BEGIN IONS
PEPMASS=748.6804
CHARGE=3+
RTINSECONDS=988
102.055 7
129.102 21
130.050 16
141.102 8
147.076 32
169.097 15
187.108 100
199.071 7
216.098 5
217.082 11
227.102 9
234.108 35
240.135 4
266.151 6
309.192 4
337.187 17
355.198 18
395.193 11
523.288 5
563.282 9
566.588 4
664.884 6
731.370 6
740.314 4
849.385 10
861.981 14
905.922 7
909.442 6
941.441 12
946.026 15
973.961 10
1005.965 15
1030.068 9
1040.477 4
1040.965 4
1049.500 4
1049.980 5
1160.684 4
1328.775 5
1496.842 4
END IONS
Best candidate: KVQHEM[Oxidation]EEAQERADIAESQ
Reliability: 0.90
Mods: oxidation on M6
Elemental formula: C90H146N28O37S
Intensity explained: 32%
Bond coverage: 5 of 18
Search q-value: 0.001
Precursor neutral mass: 2243.019 Da
Annotation: 147.076 y1+, 234.108 y2+, 849.385 b14++, 905.922 b15++, 941.441 b16++, 1005.965 b17++, 130.050 y1-NH3+, 216.098 y2-H2O+, 217.082 y2-NH3+, 1040.477 b18-H2O++, 1040.965 b18-NH3++, 102.055 immonium E

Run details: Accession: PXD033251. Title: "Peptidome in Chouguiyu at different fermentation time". The sample was sourced from Siniperca chuatsi. Undigested sample; no protease applied. The instrument in this experiment was Q Exactive HF; ions were fragmented by HCD.